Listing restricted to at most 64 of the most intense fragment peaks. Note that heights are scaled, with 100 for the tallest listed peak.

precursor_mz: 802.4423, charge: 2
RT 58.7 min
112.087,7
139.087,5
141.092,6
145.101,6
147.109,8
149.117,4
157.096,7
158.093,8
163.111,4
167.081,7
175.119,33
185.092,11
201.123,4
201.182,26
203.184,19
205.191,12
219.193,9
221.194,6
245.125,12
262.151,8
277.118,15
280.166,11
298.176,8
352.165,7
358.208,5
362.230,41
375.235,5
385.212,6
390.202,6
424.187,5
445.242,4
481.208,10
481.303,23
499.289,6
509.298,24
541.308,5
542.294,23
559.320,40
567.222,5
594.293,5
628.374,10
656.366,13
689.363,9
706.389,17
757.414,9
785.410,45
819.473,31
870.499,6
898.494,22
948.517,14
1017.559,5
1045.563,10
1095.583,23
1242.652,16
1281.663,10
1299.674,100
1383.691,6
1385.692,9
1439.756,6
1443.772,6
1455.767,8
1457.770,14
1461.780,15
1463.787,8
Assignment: (itraq8)-GFFELFPSLSR
Certainty: 0.99
Alternatives: none
Modified residues: an iTRAQ 8-plex tag on the N-terminus
Mass error: -0.8 ppm
Matched intensity: 62%
Cleavages seen: 9 of 10
Observed mass: 1602.870 Da
Annotated peaks: {"b4": 785.410, "b1": 362.230, "y5": 559.320, "y1": 175.119, "y7": 819.473, "b2": 509.298, "a2": 481.303, "y5-NH3": 542.294, "y9": 1095.583, "b5": 898.494, "y6": 706.389, "y10": 1242.652, "internal FE": 277.118, "y8": 948.517, "b3": 656.366, "y2-NH3": 245.125, "internal PS": 185.092, "y5 2+": 280.166, "b6": 1045.563, "a3": 628.374, "y6-NH3": 689.363, "a4": 757.414, "internal PSL": 298.176, "y1-NH3": 158.093, "y2": 262.151, "internal PS-CO": 157.096, "immonium R-NH3": 112.087, "internal PS-H2O": 167.081, "a5": 870.499, "internal FEL": 390.202, "y3-NH3": 358.208, "internal FFE": 424.187, "y3": 375.235, "y5-H2O": 541.308, "internal SL": 201.123, "y4-NH3": 445.242}

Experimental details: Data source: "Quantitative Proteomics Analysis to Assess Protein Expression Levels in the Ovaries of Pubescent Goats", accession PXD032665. Derived from Capra hircus. The protein sample was treated with trypsin for digestion. MS/MS acquired on Q Exactive HF.